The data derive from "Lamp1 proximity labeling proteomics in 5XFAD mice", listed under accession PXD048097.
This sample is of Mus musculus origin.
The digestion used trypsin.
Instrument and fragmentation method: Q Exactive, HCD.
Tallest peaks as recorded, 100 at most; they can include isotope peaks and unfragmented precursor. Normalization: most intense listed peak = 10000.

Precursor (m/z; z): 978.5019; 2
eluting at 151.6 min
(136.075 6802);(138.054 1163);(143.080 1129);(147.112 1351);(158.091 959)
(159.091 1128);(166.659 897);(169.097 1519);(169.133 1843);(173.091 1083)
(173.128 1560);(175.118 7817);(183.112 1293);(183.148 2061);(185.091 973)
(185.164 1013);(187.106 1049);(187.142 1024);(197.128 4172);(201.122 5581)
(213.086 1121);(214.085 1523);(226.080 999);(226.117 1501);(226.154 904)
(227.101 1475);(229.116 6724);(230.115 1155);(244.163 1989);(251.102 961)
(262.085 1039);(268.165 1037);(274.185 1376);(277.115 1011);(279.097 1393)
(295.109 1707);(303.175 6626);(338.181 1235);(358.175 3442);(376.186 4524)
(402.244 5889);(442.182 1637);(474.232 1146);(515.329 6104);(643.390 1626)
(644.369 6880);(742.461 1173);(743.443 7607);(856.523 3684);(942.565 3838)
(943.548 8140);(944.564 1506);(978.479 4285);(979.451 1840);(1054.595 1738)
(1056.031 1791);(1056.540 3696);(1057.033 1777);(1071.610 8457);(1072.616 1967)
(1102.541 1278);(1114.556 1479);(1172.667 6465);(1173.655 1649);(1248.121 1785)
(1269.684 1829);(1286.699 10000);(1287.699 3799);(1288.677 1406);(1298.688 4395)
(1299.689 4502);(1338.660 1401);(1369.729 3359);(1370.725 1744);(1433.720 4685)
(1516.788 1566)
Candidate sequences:
  EVFFM[Oxidation]NTQSIVQ[Deamidated]LVQR | 99%
PTMs: oxidation on M5 and deamidation on Q12; Elemental formula: C87H138N22O27S; Precursor mass error: +3.6 ppm; Bonds covered: 14 of 15; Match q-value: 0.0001; Neutral mass: 1954.989 Da; Order not shown by the fragments: E1-V2
Fragment annotation:
ion	m/z
y1	175.118
y2	303.175
y3	402.244
y4	515.329
y5	644.369
y6	743.443
y7	856.523
y8	943.548
y9	1071.610
y10	1172.667
y11	1286.699
y12	1433.720
b2	229.116
b3	376.186
y1-17	158.091
y9-17	1054.595
y11-17	1269.684
y12-64	1369.729
b3-18	358.175
a2	201.122
int(M[Oxidation]N)	262.085
int(FM[Oxidation])	295.109
y9 iso1	1072.616
y11 iso1	1287.699
y12-64 iso1	1370.725